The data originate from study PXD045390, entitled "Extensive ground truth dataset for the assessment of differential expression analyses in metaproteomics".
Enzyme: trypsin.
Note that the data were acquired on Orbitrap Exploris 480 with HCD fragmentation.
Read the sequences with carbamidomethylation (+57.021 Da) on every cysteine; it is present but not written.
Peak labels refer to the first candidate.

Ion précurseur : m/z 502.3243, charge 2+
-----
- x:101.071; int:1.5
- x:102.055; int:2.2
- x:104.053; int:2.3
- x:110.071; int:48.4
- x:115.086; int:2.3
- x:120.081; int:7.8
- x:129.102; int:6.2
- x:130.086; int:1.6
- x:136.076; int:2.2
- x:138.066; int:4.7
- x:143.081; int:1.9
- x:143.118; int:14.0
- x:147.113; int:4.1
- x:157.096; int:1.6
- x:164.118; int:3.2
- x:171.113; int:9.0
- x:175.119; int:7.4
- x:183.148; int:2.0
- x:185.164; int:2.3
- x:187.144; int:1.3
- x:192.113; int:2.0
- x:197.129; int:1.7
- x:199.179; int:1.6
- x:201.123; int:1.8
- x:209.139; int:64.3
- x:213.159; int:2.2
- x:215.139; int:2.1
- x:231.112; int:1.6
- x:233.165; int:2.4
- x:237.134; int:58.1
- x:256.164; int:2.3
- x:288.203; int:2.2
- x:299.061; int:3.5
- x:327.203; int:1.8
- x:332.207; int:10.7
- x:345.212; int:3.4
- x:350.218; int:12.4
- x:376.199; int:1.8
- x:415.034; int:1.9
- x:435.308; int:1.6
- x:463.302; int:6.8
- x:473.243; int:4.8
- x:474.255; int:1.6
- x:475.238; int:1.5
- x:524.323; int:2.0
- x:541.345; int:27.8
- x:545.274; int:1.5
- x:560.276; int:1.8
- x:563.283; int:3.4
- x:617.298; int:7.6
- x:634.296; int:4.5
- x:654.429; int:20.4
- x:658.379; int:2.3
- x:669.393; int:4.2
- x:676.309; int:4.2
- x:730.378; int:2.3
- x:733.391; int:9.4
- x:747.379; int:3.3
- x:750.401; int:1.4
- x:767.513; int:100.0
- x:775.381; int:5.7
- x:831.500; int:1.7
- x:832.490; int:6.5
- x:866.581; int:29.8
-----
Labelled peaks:
  175.119 y1
  541.345 y5
  654.429 y6
  767.513 y7
  866.581 y8
  237.134 b2
  350.218 b3
  463.302 b4
  524.323 y5-NH3
  332.207 b3-H2O
  209.139 a2
  435.308 a4
  129.102 int. VG-CO
  157.096 int. VG
  185.164 int. VI-CO
  213.159 int. VI
  110.071 immonium H
Candidates:
  HVILPIVGR, very high
Mods: none; Formula: C47H82N14O10; Intensity explained: 72%; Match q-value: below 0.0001; Precursor neutral mass: 1002.634 Da; Order not fixed by the main ion series: P5-G8
Likely co-fragmented peptide: GLVGIAM(+15.99)PTK [z=2] - y1 147.113, b2 171.113, b4 327.203, y3 345.212, y5 563.283, y7 733.391